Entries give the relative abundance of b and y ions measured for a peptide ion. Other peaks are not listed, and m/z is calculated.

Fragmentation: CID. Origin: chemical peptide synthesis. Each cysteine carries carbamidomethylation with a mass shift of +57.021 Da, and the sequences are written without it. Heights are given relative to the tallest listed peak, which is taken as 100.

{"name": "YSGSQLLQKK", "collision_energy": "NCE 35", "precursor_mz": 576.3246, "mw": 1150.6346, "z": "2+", "data": [[494.793, 100, "y9(2+)"], [451.277, 66, "y8(2+)"], [901.547, 57, "y8"], [516.350, 37, "y4"], [629.434, 29, "y5"], [403.266, 22, "y3"], [877.441, 15, "b8"], [844.525, 14, "y7"], [275.208, 14, "y2"], [988.579, 14, "y9"], [757.493, 13, "y6"], [1005.536, 13, "b9"], [251.103, 13, "b2"], [523.215, 10, "b5"], [749.383, 10, "b7"], [636.299, 7, "b6"], [395.156, 4, "b4"], [422.766, 3, "y7(2+)"], [379.250, 2, "y6(2+)"], [308.124, 1, "b3"], [503.272, 1, "b9(2+)"]]}

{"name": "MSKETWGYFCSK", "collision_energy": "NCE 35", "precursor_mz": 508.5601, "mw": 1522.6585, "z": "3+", "data": [[696.816, 100, "y11(2+)"], [541.244, 40, "y4"], [761.329, 31, "y6"], [382.176, 18, "b6(2+)"], [492.218, 14, "b8(2+)"], [704.307, 14, "y5"], [763.344, 13, "b6"], [352.657, 12, "y5(2+)"], [653.300, 11, "y10(2+)"], [394.175, 10, "y3"], [381.168, 7, "y6(2+)"], [820.366, 6, "b7"], [410.687, 6, "b7(2+)"], [474.208, 6, "y7(2+)"], [577.265, 3, "b5"], [689.284, 3, "b11(2+)"], [219.080, 3, "b2"], [271.126, 2, "y4(2+)"], [476.217, 2, "b4"], [983.429, 1, "b8"], [234.145, 1, "y2"], [565.752, 1, "b9(2+)"], [289.136, 1, "b5(2+)"], [347.175, 1, "b3"], [589.253, 1, "y9(2+)"], [947.408, 1, "y7"], [1177.498, 1, "y9"], [1048.456, 1, "y8"], [147.113, 1, "y1"], [174.091, 1, "b3(2+)"], [197.591, 1, "y3(2+)"], [1130.498, 1, "b9"]]}

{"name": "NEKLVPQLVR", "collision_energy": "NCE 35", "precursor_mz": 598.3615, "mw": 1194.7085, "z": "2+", "data": [[612.383, 100, "y5"], [824.535, 62, "y7"], [711.451, 61, "y6"], [476.819, 46, "y8(2+)"], [584.340, 45, "b5"], [485.272, 26, "b4"], [541.340, 13, "y9(2+)"], [952.630, 12, "y8"], [372.188, 8, "b3"], [244.093, 6, "b2"], [1021.604, 4, "b9"], [341.200, 4, "b6(2+)"], [515.330, 2, "y4"], [809.452, 2, "b7"], [511.306, 2, "b9(2+)"], [356.229, 2, "y6(2+)"], [922.536, 2, "b8"], [387.271, 1, "y3"], [274.187, 1, "y2"], [405.229, 1, "b7(2+)"], [175.119, 1, "y1"], [681.393, 1, "b6"], [306.695, 1, "y5(2+)"], [1081.673, 1, "y9"]]}

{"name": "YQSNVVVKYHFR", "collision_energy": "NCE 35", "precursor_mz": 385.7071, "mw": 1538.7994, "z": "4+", "data": [[425.240, 100, "y6(2+)"], [474.774, 86, "y7(2+)"], [592.273, 24, "b5"], [493.204, 20, "b4"], [292.129, 12, "b2"], [316.852, 10, "y7(3+)"], [375.706, 9, "y5(2+)"], [459.586, 9, "y11(3+)"], [459.756, 9, "b8(2+)"], [524.309, 9, "y8(2+)"], [622.310, 7, "y4"], [349.875, 4, "y8(3+)"], [322.187, 3, "y2"], [283.829, 2, "y6(3+)"], [311.658, 2, "y4(2+)"], [406.880, 1, "b10(3+)"], [175.119, 1, "y1"], [750.405, 1, "y5"], [379.161, 1, "b3"], [581.330, 1, "y9(2+)"], [691.341, 1, "b6"], [455.903, 1, "b11(3+)"], [250.806, 1, "y5(3+)"], [541.287, 1, "b9(2+)"], [609.817, 1, "b10(2+)"], [230.127, 1, "y3(2+)"], [683.351, 1, "b11(2+)"], [790.409, 1, "b7"], [849.473, 1, "y6"], [161.597, 1, "y2(2+)"]]}